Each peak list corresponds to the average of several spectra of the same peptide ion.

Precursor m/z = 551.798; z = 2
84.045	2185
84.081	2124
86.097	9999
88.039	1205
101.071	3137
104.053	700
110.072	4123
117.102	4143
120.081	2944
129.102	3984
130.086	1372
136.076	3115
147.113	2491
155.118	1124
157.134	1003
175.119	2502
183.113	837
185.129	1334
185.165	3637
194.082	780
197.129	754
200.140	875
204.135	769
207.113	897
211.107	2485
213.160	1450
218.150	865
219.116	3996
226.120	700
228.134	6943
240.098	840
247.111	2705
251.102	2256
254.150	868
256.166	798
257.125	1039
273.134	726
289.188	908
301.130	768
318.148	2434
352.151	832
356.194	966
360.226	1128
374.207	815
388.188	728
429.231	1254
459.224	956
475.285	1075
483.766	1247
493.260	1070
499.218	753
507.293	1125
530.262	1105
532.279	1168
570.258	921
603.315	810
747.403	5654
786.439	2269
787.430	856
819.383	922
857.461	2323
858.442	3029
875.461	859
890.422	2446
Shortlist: {"VQQPE[Methyl]FAAAK": "99%"}
Molecular formula: C50H79N13O15; Share of listed intensity explained: 43%; From protein: Isocitrate lyase (aceA, P0A9G6); Protein positions: 382-391; Organism: Escherichia coli; Order not shown by the fragments: V1-Q2, P4-E5
Interpreted peaks:
84.045	2185 (imm(Q-NH3))
84.081	2124 (imm(K-NH3))
86.097	9999 (?)
88.039	1205 (?)
101.071	3137 (imm(Q))
104.053	700 (?)
110.072	4123 (?)
117.102	4143 (?)
120.081	2944 (imm(F))
129.102	3984 (y1-H2O)
130.086	1372 (y1-NH3)
136.076	3115 (?)
147.113	2491 (y1)
155.118	1124 (?)
157.134	1003 (?)
175.119	2502 (?)
183.113	837 (?)
185.129	1334 (?)
185.165	3637 (?)
194.082	780 (?)
197.129	754 (?)
200.140	875 (a2)
204.135	769 (?)
207.113	897 (?)
211.107	2485 (b2-NH3)
213.160	1450 (?)
218.150	865 (y2)
219.116	3996 (?)
226.120	700 (?)
228.134	6943 (b2)
240.098	840 (?)
247.111	2705 (?)
251.102	2256 (?)
254.150	868 (y5++)
256.166	798 (?)
257.125	1039 (?)
273.134	726 (?)
289.188	908 (y3)
301.130	768 (?)
318.148	2434 (?)
352.151	832 (?)
356.194	966 (b3)
360.226	1128 (y4)
374.207	815 (y7++)
388.188	728 (internal-PE[Methyl]F)
429.231	1254 (y8-H2O++)
459.224	956 (internal-PE[Methyl]FA)
475.285	1075 (?)
483.766	1247 (?)
493.260	1070 (y9-H2O++)
499.218	753 (?)
507.293	1125 (y5)
530.262	1105 (internal-PE[Methyl]FAA)
532.279	1168 (?)
570.258	921 (?)
603.315	810 (?)
747.403	5654 (y7)
786.439	2269 (?)
787.430	856 (?)
819.383	922 (?)
857.461	2323 (y8-H2O)
858.442	3029 (y8-NH3)
875.461	859 (y8)
890.422	2446 (?)

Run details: The sample material stems from Escherichia coli. Fragmentation method: HCD.